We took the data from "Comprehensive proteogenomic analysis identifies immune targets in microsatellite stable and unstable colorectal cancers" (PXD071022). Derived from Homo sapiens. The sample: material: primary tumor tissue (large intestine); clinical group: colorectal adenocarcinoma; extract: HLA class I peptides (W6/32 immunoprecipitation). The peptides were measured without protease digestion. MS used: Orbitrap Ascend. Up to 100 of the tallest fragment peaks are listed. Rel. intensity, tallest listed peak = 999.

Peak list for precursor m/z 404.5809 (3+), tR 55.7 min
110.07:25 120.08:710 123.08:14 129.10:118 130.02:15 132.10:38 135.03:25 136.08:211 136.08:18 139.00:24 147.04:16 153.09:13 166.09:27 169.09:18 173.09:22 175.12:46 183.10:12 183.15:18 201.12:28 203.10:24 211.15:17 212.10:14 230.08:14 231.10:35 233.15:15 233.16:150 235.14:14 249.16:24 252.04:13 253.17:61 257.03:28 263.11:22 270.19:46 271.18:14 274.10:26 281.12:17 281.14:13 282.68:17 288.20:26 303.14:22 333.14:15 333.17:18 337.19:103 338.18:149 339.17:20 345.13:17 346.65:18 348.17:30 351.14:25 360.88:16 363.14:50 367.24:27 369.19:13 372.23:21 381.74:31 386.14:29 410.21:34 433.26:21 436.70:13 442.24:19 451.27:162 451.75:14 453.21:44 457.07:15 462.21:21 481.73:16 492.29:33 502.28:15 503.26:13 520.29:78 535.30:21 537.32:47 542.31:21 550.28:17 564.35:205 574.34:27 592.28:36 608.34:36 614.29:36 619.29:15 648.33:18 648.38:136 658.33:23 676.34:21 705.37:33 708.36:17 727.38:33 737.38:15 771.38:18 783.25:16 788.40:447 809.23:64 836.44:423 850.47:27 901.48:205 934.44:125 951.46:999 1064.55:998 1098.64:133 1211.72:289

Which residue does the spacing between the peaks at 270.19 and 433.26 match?
Difference 163.07, in line with tyrosine (Y) (residue mass 163.06).

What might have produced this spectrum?
LRYSKLYRL [confident]

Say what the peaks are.
132.10 y1; 288.20 y2; 451.27 y3; 564.35 y4; 282.68 y4++; 1098.64 y8; 270.19 b2; 433.26 b3; 520.29 b4; 648.38 b5; 271.18 y2-NH3; 253.17 b2-NH3; 502.28 b4-H2O; 503.26 b4-NH3; 372.23 b6-H2O++; 492.29 a4; 1211.72 p; 136.08 imm Y

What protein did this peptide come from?
Biglycan (BGN, P21810), residues 250 to 258.

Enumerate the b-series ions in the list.
b2, b3, b4 and b5.